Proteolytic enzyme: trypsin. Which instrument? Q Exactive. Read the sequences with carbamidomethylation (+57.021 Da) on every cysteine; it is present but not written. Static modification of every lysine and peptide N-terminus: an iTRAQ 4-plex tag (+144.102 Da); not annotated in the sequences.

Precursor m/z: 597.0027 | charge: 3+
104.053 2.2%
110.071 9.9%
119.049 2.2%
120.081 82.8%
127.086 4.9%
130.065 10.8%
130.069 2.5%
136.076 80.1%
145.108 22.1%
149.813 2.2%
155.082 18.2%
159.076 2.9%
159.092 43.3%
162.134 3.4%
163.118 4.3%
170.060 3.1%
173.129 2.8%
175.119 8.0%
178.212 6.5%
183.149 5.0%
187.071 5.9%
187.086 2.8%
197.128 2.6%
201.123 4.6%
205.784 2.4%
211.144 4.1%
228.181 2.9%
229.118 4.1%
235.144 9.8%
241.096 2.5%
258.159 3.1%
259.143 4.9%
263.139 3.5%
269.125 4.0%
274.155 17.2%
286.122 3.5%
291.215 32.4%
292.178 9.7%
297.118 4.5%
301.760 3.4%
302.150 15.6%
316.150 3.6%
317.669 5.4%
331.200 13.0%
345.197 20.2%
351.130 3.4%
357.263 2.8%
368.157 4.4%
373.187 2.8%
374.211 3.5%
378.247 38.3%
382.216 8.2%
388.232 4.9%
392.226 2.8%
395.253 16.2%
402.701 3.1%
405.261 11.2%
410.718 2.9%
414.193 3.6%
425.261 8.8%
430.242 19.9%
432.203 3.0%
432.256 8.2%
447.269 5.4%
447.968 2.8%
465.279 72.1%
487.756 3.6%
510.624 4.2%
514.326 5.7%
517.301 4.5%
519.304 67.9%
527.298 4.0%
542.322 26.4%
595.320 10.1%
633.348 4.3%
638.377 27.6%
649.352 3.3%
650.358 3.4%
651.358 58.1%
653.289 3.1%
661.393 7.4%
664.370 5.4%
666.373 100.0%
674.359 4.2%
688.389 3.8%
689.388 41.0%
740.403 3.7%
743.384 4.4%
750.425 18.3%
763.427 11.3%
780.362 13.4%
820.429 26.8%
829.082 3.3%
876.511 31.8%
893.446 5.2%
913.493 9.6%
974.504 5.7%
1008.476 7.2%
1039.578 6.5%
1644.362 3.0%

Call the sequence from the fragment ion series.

Converting the precursor at m/z 597.0027 (3+) to neutral mass gives 1787.986 Da.

The y-ion series, read from the C-terminus, with a start of 19.018 (water plus a proton):
y1 291.215: +272.197 = K(+144.10)
y2 378.247: +87.032 = S
y3 465.279: +87.032 = S
y4 651.358: +186.079 = W
y5 750.425: +99.067 = V
y6 913.493: +163.068 = Y
The last y ion falls 875.50 short of MH+, which corresponds to an unresolved gap

Reading the b ions from the N-terminus, with a proton (1.007) as the start:
b1 292.178: +291.171 = F with the terminal +144.10
b2 405.261: +113.083 = L/I
b3 519.304: +114.043 = N
b4 666.373: +147.069 = F
b5 763.427: +97.054 = P
b6 876.511: +113.084 = L/I
b7 1039.578: +163.067 = Y

Assigned peptide FINFPIYVWSSK, theoretical mass 1787.985 Da. These steps cannot tell L from I.

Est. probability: 99%
Fragment annotation: 120.081: F immonium; 136.076: Y immonium; 145.108: tag ion; 159.092: W immonium; 183.149: int(PI-CO); 211.144: int(PI); 235.144: int(YV-CO); 263.139: int(YV); 291.215: y1; 292.178: b1; 317.669: y4-NH3++; 373.187: int(VWS); 378.247: y2; 405.261: b2; 447.269: y3-H2O; 465.279: y3; 519.304: b3; 633.348: y4-H2O; 638.377: a4; 649.352: b4-NH3; 651.358: y4; 666.373: b4; 740.403: y11-H2O++; 750.425: y5; 763.427: b5; 876.511: b6; 913.493: y6; 1039.578: b7